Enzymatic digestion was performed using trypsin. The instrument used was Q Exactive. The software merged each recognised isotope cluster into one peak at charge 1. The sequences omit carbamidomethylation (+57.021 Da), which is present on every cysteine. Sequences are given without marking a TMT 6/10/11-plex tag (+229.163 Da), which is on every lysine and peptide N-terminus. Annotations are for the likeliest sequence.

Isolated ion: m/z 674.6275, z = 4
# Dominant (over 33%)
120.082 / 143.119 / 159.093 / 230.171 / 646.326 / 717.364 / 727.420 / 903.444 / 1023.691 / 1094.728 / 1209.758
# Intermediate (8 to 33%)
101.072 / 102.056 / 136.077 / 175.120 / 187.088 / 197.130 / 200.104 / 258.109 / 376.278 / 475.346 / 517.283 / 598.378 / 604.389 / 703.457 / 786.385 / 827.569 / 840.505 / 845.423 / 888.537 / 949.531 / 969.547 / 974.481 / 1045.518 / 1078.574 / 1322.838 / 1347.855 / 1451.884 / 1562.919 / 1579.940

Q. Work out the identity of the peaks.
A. Q immonium 101.072, E immonium 102.056, W immonium 159.093, y1 175.120, int(PV) 197.130, int(AQ) 200.104, intact tag 230.171, int(QE) 258.109, b3 517.283, b4 646.326, b5 717.364, y5 827.569, b6 903.444, b7 974.481, y7 1023.691, b8 1045.518, y8 1094.728, y9 1209.758, y10 1322.838, y11 1451.884, y12-NH3 1562.919, y12 1579.940

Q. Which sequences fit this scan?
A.
- SAEEAWAAAQEIDAPVVVKPR [0.99]

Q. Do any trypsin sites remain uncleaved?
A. There are none.